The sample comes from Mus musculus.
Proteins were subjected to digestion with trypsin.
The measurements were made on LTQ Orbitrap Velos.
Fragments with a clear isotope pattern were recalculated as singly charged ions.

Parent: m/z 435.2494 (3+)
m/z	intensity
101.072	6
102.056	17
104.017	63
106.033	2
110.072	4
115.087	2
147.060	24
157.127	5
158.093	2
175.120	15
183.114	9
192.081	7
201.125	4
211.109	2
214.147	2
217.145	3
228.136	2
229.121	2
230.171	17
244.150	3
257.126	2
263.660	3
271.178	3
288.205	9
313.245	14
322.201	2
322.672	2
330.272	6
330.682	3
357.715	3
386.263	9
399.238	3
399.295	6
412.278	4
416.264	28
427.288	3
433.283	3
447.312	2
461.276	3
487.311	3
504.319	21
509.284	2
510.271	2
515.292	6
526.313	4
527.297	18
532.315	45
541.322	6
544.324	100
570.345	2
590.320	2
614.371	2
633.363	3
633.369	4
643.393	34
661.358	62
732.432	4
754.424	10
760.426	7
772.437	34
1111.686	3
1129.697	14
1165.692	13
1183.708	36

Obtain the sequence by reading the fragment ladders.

The precursor ion at m/z 435.2494 carries charge 3+, so its neutral mass is 1302.726 Da.

Start at 19.018 (water plus a proton) and follow the y series from the C-terminus:
y1 175.120: +156.102 = R
y2 288.205: +113.085 = L/I
y3 416.264: +128.059 = Q
y4 544.324: +128.060 = Q
y5 643.393: +99.069 = V
y6 772.437: +129.044 = E
y7 1129.697: +357.260 = K(+229.16)
Interval from the last y ion to the full peptide (MH+): 174.04 = C(+71.04)

Reading from the N-terminal end, the b series starts at a proton (1.007):
b2 532.315: +531.308 = a gap that could be C(+71.04) + K(+229.16)
b3 661.358: +129.043 = E
b4 760.426: +99.068 = V

The peptide assignment is C[Propionamide]K[TMT6plex]EVQQIR, for which the calculated mass is 1302.728 Da. These steps cannot tell L from I.

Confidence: very high
Labelled peaks: 175.120 is y1+; 288.205 is y2+; 416.264 is y3+; 544.324 is y4+; 643.393 is y5+; 322.201 is y5++; 772.437 is y6+; 1129.697 is y7+; 532.315 is b2+; 661.358 is b3+; 760.426 is b4+; 158.093 is y1-NH3+; 271.178 is y2-NH3+; 399.238 is y3-NH3+; 526.313 is y4-H2O+; 527.297 is y4-NH3+; 754.424 is y6-H2O+; 1111.686 is y7-H2O+; 515.292 is b2-NH3+; 322.672 is b3-NH3++; 147.060 is a1+; 504.319 is a2+; 633.363 is a3+; 732.432 is a4+; 201.125 is int EV-CO; 211.109 is int EV-H2O; 228.136 is int VQ; 229.121 is int EV; 257.126 is int QQ; 487.311 is int K[TMT6plex]E; 101.072 is imm(Q); 102.056 is imm(E); 230.171 is tag ion